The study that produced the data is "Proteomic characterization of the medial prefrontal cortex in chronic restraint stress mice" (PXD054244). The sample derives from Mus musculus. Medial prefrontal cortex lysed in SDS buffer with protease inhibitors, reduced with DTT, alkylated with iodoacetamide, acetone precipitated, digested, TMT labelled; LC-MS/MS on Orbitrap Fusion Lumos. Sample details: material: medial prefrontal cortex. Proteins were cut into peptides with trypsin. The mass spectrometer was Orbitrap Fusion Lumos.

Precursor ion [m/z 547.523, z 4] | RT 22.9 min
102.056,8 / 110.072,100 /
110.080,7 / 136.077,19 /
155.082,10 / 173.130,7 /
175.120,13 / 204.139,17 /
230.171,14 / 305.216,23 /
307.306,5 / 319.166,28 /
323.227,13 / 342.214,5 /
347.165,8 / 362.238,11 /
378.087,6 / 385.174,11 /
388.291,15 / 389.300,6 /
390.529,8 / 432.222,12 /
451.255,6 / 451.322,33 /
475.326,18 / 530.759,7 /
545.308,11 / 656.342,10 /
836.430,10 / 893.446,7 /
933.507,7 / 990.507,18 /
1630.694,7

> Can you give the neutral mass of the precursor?
(m/z − 1.00728) × 4 = 2186.063 Da.

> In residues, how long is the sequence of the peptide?
17 residues long.

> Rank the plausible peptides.
[TMTpro]-GLAHC[Carbamidomethyl]GC[Carbamidomethyl]HPGYQLAADR
Confidence: 99%

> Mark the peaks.
175.120  y1 +R
432.222  y4 +AAD
545.308  y5 +L
836.430  y7 +YQ
893.446  y8 +G
990.507  y9 +P
362.238  b1 +[TMTpro]-G
475.326  b2 +L
342.214  b4^2 +AH
530.759  b7^2 +C[Carbamidomethyl]GC[Carbamidomethyl]
656.342  y6-NH3
155.082  int PG
110.072  Imm-H
136.077  Imm-Y
305.216  cleaved tag

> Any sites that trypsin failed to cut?
Zero.

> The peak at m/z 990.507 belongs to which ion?
That peak, m/z 990.507, is y9: the last 9 residues (PGYQLAADR), charge 1+.

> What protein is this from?
Multiple epidermal growth factor-like domains protein 6 (Megf6, Q80V70), residues 266 to 282.

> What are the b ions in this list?
b1, b2, b4 and b7.